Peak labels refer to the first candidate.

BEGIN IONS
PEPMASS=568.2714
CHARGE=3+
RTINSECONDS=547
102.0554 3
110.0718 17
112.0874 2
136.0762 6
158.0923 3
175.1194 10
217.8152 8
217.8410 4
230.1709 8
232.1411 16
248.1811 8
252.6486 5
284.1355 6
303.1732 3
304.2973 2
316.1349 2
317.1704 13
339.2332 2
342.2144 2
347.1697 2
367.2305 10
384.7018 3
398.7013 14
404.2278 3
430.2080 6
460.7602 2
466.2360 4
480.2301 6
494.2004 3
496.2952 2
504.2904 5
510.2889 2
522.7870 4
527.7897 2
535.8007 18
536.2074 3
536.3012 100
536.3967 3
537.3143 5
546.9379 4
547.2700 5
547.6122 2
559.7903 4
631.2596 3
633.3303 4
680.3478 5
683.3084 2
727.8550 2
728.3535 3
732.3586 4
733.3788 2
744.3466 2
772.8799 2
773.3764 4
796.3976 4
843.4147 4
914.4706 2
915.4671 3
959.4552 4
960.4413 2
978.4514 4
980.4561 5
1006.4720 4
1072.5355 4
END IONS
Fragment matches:
102.0554,imm. E
110.0718,imm. H
112.0874,imm. R-NH3
136.0762,imm. Y
158.0923,y1-NH3
175.1194,y1
230.1709,tag ion
232.1411,y2
252.6486,b2(2+)
284.1355,y5-CH4SO(2+)
316.1349,y5(2+)
317.1704,b3(2+)
339.2332,a1
347.1697,y3
367.2305,b1
398.7013,b4(2+)
430.2080,y4-CH4SO
480.2301,b5(2+)
494.2004,y4
504.2904,b2
546.9379,precursor-CH4SO(3+)
547.2700,precursor-CH4SO(3+) 13C
631.2596,y5
633.3303,b3
680.3478,y6-CH4SO
744.3466,y6
796.3976,b4
843.4147,y7-CH4SO
959.4552,b5
1006.4720,y8-CH4SO
1072.5355,b6
Proposed peptides:
1) (tmt)-HHEYYLHM(ox)DGR - 0.99
Theoretical neutral mass: 1701.7885 Da
Error: +2.3 ppm
Bond coverage: 10 of 10
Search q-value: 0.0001

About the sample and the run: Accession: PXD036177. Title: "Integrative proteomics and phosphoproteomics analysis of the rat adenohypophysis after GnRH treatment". The biological material was derived from Rattus norvegicus. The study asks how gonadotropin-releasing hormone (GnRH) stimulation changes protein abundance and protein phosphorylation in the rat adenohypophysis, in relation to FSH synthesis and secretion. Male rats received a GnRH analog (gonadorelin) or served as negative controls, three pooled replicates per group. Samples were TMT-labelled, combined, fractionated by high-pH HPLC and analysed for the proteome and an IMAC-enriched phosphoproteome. Experimental condition: material: adenohypophysis; multiplexed conditions: negative control and GnRH (gonadorelin) treated. enzyme=trypsin. Setup: Q Exactive HF, HCD.